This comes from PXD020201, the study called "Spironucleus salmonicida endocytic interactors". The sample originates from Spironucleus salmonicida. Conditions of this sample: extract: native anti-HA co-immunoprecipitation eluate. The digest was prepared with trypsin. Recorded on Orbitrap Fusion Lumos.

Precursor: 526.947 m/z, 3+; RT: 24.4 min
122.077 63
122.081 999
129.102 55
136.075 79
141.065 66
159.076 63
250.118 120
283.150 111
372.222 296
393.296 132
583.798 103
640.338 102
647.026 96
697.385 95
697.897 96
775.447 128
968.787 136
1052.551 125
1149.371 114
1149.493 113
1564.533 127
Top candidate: ADLLNYNFQKPQK
Est. probability: 90%
Mods: none | Chemical formula: C72H111N19O21 | Theoretical neutral mass: 1577.8202 Da | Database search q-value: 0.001 | Protein's organism: Spironucleus salmonicida | Precursor neutral mass: 1577.819 Da | Order taken from the database: A1-L3, Y6-N7, F8-K10, P11-K13
Fragment matches: 372.222 y3 | 775.447 y6 | 1052.551 y8 | 583.798 y9²⁺ | 640.338 y10²⁺ | 136.075 immonium Y | 159.076 a2 | 129.102 y1-H2O